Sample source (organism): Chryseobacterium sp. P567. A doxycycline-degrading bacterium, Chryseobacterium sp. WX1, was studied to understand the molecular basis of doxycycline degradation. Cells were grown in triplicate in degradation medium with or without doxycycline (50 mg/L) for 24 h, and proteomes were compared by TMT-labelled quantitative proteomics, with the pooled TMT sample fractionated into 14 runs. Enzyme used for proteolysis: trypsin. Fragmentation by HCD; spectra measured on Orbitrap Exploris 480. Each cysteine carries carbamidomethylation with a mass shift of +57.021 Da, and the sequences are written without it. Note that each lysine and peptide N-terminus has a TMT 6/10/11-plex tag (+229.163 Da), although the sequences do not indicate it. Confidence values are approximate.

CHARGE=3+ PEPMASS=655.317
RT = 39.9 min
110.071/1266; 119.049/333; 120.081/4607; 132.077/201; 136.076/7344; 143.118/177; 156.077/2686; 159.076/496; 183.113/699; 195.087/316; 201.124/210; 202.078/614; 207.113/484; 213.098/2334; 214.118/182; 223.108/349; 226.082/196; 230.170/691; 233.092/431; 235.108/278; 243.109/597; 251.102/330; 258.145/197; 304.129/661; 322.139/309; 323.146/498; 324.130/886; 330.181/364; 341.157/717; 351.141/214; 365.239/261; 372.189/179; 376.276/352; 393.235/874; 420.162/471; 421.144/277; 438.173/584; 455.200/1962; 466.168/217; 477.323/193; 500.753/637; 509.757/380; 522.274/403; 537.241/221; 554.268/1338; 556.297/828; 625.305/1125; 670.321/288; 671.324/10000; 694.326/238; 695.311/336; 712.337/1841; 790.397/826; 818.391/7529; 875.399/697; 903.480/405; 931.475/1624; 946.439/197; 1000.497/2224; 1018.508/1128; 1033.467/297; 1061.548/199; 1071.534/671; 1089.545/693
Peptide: YYDFLSAYSAVNQGH
Confidence in the match: firm
Alternative assignments: none
PTMs: only the fixed ones | Elemental formula: C88[13C]4H127N20[15N]O27 | Monoisotopic mass: 1962.9315 Da | Matched intensity: 92% | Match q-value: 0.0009 | Observed mass: 1962.929 Da
Ion assignments: 156.077 is y1; 213.098 is y2; 341.157 is y3; 455.200 is y4; 554.268 is y5; 625.305 is y6; 712.337 is y7; 875.399 is y8; 946.439 is y9; 1033.467 is y10; 393.235 is b1; 556.297 is b2; 671.324 is b3; 818.391 is b4; 931.475 is b5; 1018.508 is b6; 1089.545 is b7; 195.087 is y2-18; 323.146 is y3-18; 324.130 is y3-17; 438.173 is y4-17; 537.241 is y5-17; 694.326 is y7-18; 695.311 is y7-17; 1000.497 is b6-18; 1071.534 is b7-18; 365.239 is a1; 790.397 is a4; 903.480 is a5; 1061.548 is a7; 159.076 is int(SA); 183.113 is int(LS-18); 201.124 is int(LS); 207.113 is int(AY-28); 214.118 is int(VN); 223.108 is int(YS-28); 233.092 is int(YS-18); 235.108 is int(AY); 243.109 is int(NQ); 251.102 is int(YS); 258.145 is int(SAV); 304.129 is int(SAY-18); 322.139 is int(SAY); 372.189 is int(SAVN); 110.071 is Imm-H; 120.081 is Imm-F; 136.076 is Imm-Y; 230.170 is whole tag